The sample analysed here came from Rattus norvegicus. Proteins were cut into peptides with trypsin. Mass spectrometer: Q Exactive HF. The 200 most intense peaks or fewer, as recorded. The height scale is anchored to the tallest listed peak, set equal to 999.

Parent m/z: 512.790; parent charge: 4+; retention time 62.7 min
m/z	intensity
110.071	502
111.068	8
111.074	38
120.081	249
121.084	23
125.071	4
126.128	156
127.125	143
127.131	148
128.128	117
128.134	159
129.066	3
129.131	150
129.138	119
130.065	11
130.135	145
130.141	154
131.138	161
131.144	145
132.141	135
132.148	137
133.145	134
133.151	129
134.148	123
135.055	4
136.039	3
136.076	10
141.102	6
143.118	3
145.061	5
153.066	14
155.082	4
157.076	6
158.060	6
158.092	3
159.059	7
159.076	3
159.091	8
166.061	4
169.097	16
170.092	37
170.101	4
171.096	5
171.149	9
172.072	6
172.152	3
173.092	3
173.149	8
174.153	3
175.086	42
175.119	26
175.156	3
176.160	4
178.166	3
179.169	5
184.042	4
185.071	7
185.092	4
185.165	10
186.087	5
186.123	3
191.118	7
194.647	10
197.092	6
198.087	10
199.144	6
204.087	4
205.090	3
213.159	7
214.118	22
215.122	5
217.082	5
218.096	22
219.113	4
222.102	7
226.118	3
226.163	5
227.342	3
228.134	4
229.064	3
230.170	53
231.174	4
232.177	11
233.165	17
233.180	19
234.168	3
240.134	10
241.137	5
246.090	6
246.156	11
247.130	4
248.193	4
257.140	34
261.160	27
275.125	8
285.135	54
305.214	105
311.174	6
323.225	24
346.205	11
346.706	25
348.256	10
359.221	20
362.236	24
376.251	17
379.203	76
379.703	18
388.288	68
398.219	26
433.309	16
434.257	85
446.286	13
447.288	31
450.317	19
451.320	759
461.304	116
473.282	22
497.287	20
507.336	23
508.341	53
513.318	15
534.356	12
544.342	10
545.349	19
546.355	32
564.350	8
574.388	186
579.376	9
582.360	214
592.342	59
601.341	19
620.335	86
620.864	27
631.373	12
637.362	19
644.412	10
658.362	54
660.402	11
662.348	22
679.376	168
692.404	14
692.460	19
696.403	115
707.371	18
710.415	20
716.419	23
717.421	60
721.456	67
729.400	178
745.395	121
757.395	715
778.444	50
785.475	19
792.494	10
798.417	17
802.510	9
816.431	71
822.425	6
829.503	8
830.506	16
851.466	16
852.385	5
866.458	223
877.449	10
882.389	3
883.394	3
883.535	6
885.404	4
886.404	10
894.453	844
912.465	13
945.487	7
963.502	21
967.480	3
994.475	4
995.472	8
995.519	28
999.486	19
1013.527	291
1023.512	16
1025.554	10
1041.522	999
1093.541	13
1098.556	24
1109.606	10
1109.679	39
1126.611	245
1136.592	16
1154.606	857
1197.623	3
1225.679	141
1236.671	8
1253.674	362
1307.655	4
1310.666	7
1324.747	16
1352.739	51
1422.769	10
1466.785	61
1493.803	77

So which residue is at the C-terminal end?
Lysine (K)

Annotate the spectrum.
  110.071 Imm-H
  111.074 Imm-H 13C
  120.081 Imm-F
  121.084 Imm-F 13C
  126.128 tag reporter
  127.125 tag reporter
  127.131 tag reporter
  128.128 tag reporter
  128.134 tag reporter
  129.131 tag reporter
  129.138 tag reporter
  130.135 tag reporter
  130.141 tag reporter
  131.138 tag reporter
  131.144 tag reporter
  132.141 tag reporter
  132.148 tag reporter
  133.145 tag reporter
  133.151 tag reporter
  134.148 tag reporter
  159.091 Imm-W
  171.149 internal VV-28
  172.152 internal VV-28 13C
  185.165 internal LV-28
  186.123 internal VN-28
  199.144 internal VV
  213.159 internal LV
  214.118 internal VN
  215.122 internal VN 13C
  218.096 internal NM-28
  226.163 y1(2+)
  233.165 internal FL-28
  234.168 internal FL-28 13C
  246.090 internal NM
  247.130 internal HH-28
  257.140 internal HF-28
  261.160 internal FL
  275.125 internal HH
  285.135 internal HF
  305.214 whole tag
  379.203 b3(2+)
  379.703 b3(2+) 13C
  398.219 internal HFL
  433.309 y1-18
  434.257 b1
  451.320 y1
  497.287 internal HFLV
  564.350 y2-18
  582.360 y2
  592.342 a2
  620.335 b2
  679.376 y3-17
  696.403 y3
  729.400 a3
  757.395 b3
  778.444 y4-17
  866.458 a4
  894.453 b4
  1013.527 a5
  1023.512 b5-18
  1041.522 b5
  1126.611 a6
  1136.592 b6-18
  1154.606 b6
  1225.679 a7
  1253.674 b7
  1324.747 a8
  1352.739 b8
  1466.785 b9

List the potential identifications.
[TMTpro]-EWHHFLVVNMK[TMTpro], probability 99%

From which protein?
Phosphatidylethanolamine-binding protein 1 (Pebp1, P31044), residues 83 to 93; it is shared, with other genes numbering 1.